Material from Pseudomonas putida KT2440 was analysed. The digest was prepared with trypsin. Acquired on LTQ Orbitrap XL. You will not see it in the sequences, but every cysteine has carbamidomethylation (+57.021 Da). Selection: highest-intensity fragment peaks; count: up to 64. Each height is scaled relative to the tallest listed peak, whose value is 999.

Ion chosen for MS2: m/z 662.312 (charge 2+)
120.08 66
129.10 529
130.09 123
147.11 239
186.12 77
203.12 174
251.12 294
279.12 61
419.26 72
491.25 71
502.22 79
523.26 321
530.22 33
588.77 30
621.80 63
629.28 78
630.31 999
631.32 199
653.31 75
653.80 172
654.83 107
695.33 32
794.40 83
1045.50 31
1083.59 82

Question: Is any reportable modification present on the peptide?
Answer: Yes, the peptide bears oxidation on M6.

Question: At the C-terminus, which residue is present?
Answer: Lysine (K)

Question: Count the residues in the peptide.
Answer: The peptide is 11 residues long.

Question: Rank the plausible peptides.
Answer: FMNHVM(+15.99)ESGKK
How sure: almost certain, 99%

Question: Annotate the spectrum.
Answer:
ion	m/z
imm F	120.08
y1-H2O	129.10
y1-NH3	130.09
y1	147.11
int(GK)	186.12
a2	251.12
b2	279.12
y4	419.26
a4	502.22
y9^2	523.26
b4	530.22
y10^2	588.77
b5	629.28
p-CH4SO^2	630.31
p-H2O^2	653.31
p-NH3^2	653.80
y6	695.33
y7	794.40
y9	1045.50

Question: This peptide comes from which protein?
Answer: Small ribosomal subunit protein uS7 (rpsG, Q88QN9), residues 26 to 36.

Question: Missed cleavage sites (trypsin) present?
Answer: 1 (after K10).

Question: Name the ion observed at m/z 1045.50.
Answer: At m/z 1045.50: y9, corresponding to the last 9 residues (NHVMESGKK), charge 1+.